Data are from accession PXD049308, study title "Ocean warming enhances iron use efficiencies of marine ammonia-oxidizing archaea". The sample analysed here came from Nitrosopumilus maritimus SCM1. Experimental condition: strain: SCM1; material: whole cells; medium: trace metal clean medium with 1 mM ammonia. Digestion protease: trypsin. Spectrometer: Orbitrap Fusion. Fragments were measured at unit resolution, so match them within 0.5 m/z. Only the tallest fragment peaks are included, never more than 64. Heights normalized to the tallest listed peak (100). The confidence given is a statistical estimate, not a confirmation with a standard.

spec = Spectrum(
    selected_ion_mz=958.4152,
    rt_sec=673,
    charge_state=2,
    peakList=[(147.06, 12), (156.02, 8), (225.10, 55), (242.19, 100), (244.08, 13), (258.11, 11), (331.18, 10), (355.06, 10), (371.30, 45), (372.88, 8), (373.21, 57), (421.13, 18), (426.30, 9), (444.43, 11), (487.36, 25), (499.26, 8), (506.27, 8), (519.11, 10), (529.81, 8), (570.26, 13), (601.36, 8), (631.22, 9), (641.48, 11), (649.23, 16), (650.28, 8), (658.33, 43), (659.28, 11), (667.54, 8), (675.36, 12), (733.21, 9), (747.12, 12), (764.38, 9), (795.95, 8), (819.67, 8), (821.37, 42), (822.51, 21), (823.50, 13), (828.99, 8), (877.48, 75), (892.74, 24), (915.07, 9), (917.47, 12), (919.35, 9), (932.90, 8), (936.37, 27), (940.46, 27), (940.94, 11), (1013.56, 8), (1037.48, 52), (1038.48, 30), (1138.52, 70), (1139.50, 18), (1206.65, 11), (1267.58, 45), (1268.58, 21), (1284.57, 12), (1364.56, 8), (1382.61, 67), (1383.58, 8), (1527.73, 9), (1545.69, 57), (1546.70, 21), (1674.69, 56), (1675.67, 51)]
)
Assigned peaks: 147.06 -> y1 +K; 373.21 -> y3 +PE; 487.36 -> y4 +N; 601.36 -> y5 +N; 658.33 -> y6 +G; 821.37 -> y7 +Y; 936.37 -> y8 +D; 1037.48 -> y9 +T; 1138.52 -> y10 +T; 1267.58 -> y11 +E; 1382.61 -> y12 +D; 1545.69 -> y13 +Y; 1674.69 -> y14 +E; 242.19 -> b2 +LQ; 371.30 -> b3 +E; 649.23 -> b5 +YD; 258.11 -> y2-H2O; 919.35 -> y8-NH3; 1364.56 -> y12-H2O; 1527.73 -> y13-H2O; 764.38 -> y13-H2O^2; 828.99 -> y14-H2O^2; 225.10 -> b2-NH3; 631.22 -> b5-H2O; 506.27 -> a4; 650.28 -> b5 M+1; 659.28 -> y6 M+1; 822.51 -> y7 M+1; 1038.48 -> y9 M+1; 1139.50 -> y10 M+1; 1268.58 -> y11 M+1; 1383.58 -> y12 M+1; 1546.70 -> y13 M+1; 1675.67 -> y14 M+1
Interpretation: LQEYDETTDYGNNPEK
Match confidence: 0.99
Formula: C81H118N20O34; Explained intensity: 72%; Bond coverage: 13 of 15; Protein's organism: Nitrosopumilus maritimus; Residues the ladder does not order: L1-Q2, P14-E15